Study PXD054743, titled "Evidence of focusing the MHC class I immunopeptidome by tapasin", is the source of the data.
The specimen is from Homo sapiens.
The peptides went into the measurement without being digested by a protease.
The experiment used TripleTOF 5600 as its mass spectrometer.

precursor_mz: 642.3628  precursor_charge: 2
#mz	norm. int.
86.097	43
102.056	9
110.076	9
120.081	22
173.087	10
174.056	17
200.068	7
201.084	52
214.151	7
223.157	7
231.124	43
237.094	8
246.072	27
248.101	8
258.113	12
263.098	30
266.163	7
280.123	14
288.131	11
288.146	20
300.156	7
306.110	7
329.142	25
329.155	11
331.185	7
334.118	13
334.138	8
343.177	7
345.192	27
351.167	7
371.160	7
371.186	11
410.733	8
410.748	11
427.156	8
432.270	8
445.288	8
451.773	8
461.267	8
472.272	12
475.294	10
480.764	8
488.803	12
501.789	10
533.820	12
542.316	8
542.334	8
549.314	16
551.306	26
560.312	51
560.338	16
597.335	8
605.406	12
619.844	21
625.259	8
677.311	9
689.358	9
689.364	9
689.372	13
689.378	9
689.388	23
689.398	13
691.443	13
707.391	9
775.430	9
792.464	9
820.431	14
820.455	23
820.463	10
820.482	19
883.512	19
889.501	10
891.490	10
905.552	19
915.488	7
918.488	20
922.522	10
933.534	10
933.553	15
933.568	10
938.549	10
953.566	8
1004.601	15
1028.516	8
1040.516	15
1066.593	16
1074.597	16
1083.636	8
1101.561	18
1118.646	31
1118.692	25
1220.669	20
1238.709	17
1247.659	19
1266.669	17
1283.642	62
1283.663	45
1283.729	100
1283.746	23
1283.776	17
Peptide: AEQIKHILANF (confidence 0.99)
Modifications: none; Molecular formula: C59H94N16O16; Monoisotopic mass: 1282.7034 Da; Error: +6.0 ppm; Bond coverage: 7 of 10; Order not fixed by the main ion series: A1-E2, I4-H6
Assignments: [(201.084, "b2"), (560.312, "y5-NH3"), (86.097, "Imm-L/I"), (1118.646, "b10"), (263.098, "y2-NH3"), (345.192, "b6-H2O^2"), (551.306, "b10-NH3^2"), (329.142, "b3"), (120.081, "Imm-F"), (905.552, "a8"), (1066.593, "y9-NH3"), (1004.601, "b9"), (933.553, "b8"), (689.372, "b6-H2O"), (938.549, "y8-NH3"), (820.463, "b7"), (102.056, "Imm-E"), (707.391, "b6"), (334.138, "y3-NH3"), (1083.636, "y9"), (542.316, "y9^2"), (410.733, "b7^2"), (351.167, "y3")]